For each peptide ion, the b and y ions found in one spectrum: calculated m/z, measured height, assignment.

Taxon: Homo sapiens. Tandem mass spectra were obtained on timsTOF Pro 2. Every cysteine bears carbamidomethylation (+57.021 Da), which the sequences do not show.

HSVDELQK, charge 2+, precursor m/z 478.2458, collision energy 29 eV
225.098; I=182 = b2
275.171; I=416 = y2
324.167; I=321 = b3
388.255; I=357 = y3
439.194; I=321 = b4
517.298; I=102 = y4
568.236; I=999 = b5
632.325; I=168 = y5
681.320; I=532 = b6
731.393; I=474 = y6
809.379; I=314 = b7
818.425; I=408 = y7

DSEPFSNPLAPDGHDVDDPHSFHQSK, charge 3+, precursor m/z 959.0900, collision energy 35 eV
362.203; I=421 = y3
429.162; I=156 = b4
484.241; I=874 = y8^2+
541.754; I=453 = y9^2+
663.262; I=702 = b6
706.315; I=156 = y12^2+
733.363; I=546 = y6
774.845; I=999 = y13^2+
777.305; I=390 = b7
803.356; I=983 = y14^2+
874.358; I=343 = b8
897.384; I=921 = b17^2+
909.396; I=562 = y16^2+
944.914; I=312 = y17^2+
967.474; I=390 = y8
1001.456; I=671 = y18^2+
1049.983; I=749 = y19^2+
1058.479; I=359 = b10
1107.004; I=484 = y20^2+
1150.520; I=624 = y21^2+
1224.054; I=203 = y22^2+
1270.559; I=172 = b12
1272.581; I=702 = y23^2+
1321.563; I=640 = b24^2+

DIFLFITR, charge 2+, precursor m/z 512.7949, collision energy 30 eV
276.167; I=279 = y2
376.187; I=385 = b3
389.251; I=251 = y3
536.319; I=887 = y4
649.403; I=307 = y5
796.472; I=999 = y6
909.556; I=56 = y7

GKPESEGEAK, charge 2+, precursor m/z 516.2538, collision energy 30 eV
218.150; I=118 = y2
347.193; I=100 = y3
404.214; I=463 = y4
533.257; I=309 = y5
620.289; I=463 = y6
628.294; I=91 = b6
685.315; I=227 = b7
749.331; I=236 = y7
814.358; I=309 = b8
846.384; I=999 = y8
885.395; I=418 = b9

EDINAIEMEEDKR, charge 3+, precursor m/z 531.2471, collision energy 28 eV
245.077; I=580 = b2
303.214; I=230 = y2
338.667; I=666 = y5^2+
358.161; I=196 = b3
404.187; I=512 = y6^2+
418.241; I=205 = y3
468.708; I=598 = y7^2+
472.204; I=435 = b4
525.250; I=999 = y8^2+
543.241; I=265 = b5
547.283; I=401 = y4
560.769; I=401 = y9^2+
617.790; I=743 = y10^2+
674.332; I=350 = y11^2+
676.326; I=632 = y5
731.846; I=188 = y12^2+
807.367; I=324 = y6
936.409; I=470 = y7
1049.493; I=359 = y8
1234.573; I=230 = y10

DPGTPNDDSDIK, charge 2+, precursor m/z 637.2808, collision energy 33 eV
270.108; I=284 = b3
371.156; I=345 = b4
462.256; I=567 = y4
806.353; I=259 = y7
899.338; I=136 = b9
903.405; I=999 = y8
1004.453; I=160 = y9
1014.365; I=555 = b10
1061.475; I=679 = y10

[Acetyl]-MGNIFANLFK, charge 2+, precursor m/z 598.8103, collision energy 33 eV
231.080; I=213 = b2
294.181; I=999 = y2
345.123; I=348 = b3
407.265; I=348 = y3
458.207; I=303 = b4
521.308; I=277 = y4
592.345; I=722 = y5
605.275; I=342 = b5
676.312; I=213 = b6
739.414; I=819 = y6
852.498; I=148 = y7
903.439; I=155 = b8
1023.562; I=155 = y9

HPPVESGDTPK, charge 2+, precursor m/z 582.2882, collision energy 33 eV
235.119; I=480 = b2
244.166; I=365 = y2
345.213; I=999 = y3
517.262; I=288 = y5
560.283; I=96 = b5
733.336; I=557 = y7
819.363; I=375 = b8
832.405; I=192 = y8
920.411; I=106 = b9
929.457; I=317 = y9
1026.510; I=106 = y10